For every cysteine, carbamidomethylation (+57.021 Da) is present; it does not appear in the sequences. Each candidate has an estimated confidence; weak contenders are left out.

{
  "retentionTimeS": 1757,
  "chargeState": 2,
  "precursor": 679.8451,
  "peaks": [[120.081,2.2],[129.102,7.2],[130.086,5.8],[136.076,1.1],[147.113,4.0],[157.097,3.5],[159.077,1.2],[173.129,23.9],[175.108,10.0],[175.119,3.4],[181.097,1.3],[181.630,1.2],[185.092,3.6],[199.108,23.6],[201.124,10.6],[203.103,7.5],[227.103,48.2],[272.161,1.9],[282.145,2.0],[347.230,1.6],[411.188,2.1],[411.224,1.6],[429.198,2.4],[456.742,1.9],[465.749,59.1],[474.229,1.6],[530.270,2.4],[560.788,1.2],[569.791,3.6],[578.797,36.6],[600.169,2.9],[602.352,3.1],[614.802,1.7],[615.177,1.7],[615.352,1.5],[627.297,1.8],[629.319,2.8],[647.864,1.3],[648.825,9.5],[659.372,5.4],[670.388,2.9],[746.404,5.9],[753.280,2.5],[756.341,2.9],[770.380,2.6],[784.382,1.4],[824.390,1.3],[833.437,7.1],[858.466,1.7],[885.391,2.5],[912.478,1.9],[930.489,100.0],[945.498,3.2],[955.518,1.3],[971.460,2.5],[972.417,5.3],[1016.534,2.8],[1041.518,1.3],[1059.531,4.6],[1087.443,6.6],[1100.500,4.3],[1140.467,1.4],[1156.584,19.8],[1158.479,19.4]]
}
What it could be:
1. TTPEPSSGPSASLK (99%)
Mods: none
Elemental formula: C57H95N15O23
Mass error: +2.3 ppm
Share of listed intensity explained: 80%
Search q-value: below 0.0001
Fragment annotation: 129.10: y1-H2O | 130.09: y1-NH3 | 147.11: y1 | 159.08: internal SA | 173.13: internal SL-CO | 175.11: a2 | 181.10: internal TP-H2O | 185.09: b2-H2O | 199.11: internal TP | 201.12: internal SL | 203.10: b2 | 227.10: internal PE | 272.16: a3 | 282.15: b3-H2O | 347.23: y3 | 411.19: b4-H2O | 429.20: b4 | 456.74: y10-H2O^2 | 465.75: y10^2 | 530.27: y11^2 | 569.79: y12-H2O^2 | 578.80: y12^2 | 602.35: y6 | 629.32: y13^2 | 659.37: y7 | 746.40: y8 | 833.44: y9 | 912.48: y10-H2O | 930.49: y10 | 1041.52: y11-H2O | 1059.53: y11 | 1156.58: y12

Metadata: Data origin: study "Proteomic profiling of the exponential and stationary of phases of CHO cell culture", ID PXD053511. Organism(s): Cricetulus griseus. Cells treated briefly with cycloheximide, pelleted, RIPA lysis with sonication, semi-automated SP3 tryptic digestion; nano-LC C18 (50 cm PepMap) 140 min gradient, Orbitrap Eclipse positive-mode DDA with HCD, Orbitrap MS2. Conditions of this sample: strain: CHO-K1GS (non-antibody producing); material: cell pellet; medium: CD FortiCHO with 4 mM L-glutamine; treatment: cycloheximide before harvest; dose: 100 µg/ml for 5 min; time: 96 h (exponential phase). Proteolysis: trypsin. MS instrument: Orbitrap Eclipse | fragmentation: HCD.